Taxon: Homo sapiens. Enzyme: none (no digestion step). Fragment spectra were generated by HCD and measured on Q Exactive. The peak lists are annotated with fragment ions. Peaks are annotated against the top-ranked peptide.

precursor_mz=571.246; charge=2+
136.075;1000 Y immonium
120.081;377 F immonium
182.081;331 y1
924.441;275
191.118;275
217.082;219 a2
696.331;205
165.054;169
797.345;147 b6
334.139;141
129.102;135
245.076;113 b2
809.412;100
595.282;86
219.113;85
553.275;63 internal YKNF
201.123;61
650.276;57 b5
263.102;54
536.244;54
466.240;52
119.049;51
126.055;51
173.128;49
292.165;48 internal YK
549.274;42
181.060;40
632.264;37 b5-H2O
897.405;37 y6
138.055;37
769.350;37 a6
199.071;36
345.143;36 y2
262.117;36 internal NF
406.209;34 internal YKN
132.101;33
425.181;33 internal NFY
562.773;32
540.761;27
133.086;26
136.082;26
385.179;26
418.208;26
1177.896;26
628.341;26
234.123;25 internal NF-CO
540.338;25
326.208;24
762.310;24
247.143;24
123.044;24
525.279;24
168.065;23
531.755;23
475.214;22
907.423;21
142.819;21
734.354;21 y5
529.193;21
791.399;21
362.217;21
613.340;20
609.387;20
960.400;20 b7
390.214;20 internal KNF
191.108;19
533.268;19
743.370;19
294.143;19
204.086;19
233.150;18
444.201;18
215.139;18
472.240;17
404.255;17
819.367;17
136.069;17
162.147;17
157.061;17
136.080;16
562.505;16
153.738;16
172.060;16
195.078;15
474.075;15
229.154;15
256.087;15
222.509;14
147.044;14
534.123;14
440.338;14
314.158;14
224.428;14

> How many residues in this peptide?
8 amino acid residues.

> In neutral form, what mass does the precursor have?
A neutral mass of 1140.477 Da follows from (m/z − 1.00728) × 2.

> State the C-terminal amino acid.
Tyrosine (Y)

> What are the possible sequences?
DEYKNFYY
Confidence: 99%
Next best: n/a
Likely interfering peptide: AFDLTEQRY, charge 2, m/z 571.78; its peaks: 219.11: b2; 334.14: b3; 466.24: y3; 595.28: y4; 696.33: y5; 809.41: y6; 924.44: y7